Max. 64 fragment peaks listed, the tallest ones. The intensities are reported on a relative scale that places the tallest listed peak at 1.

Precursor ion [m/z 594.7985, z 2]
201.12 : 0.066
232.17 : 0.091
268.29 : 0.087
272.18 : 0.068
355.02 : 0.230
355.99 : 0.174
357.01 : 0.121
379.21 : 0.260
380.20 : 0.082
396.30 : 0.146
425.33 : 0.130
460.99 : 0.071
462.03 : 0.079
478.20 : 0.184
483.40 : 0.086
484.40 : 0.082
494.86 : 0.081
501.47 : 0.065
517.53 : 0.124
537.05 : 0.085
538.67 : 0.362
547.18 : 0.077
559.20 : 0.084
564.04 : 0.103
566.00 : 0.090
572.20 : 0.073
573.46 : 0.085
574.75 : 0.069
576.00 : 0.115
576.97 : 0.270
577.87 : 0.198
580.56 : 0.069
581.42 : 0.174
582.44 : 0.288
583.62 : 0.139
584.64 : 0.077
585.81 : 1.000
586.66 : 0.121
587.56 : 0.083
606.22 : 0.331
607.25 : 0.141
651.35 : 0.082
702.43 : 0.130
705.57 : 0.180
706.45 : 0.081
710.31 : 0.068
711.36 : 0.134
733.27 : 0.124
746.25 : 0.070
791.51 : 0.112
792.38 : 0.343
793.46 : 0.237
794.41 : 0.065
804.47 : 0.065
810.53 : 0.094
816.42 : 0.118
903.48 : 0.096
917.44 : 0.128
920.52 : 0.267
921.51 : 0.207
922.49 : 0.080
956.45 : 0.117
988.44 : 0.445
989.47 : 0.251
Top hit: SIATDYLSYR (0.99)
Calculated monoisotopic mass: 1187.5823 Da; Error: +0.2 ppm; Explained intensity: 29%; Bonds covered: 5 of 9; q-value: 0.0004; Organism: Ceratopteris richardii
What each peak is: b2+ at 201.12, b3+ at 272.18, y3+ at 425.33, y8++ at 494.86, y4+ at 538.67, precursor-H2O++ at 585.81, b6+ at 651.35, b7-H2O+ at 746.25, y6+ at 816.42, y7+ at 917.44, y8+ at 988.44, y8+ M+1 at 989.47

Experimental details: The sample was prepared from Ceratopteris richardii. Recorded for this sample: run type: fraction series; material: frond extract; extract: native extract, size exclusion chromatography. The peptides come from proteins digested with trypsin. Instrument used: Orbitrap Fusion. Fragment m/z values are accurate only to about 0.5.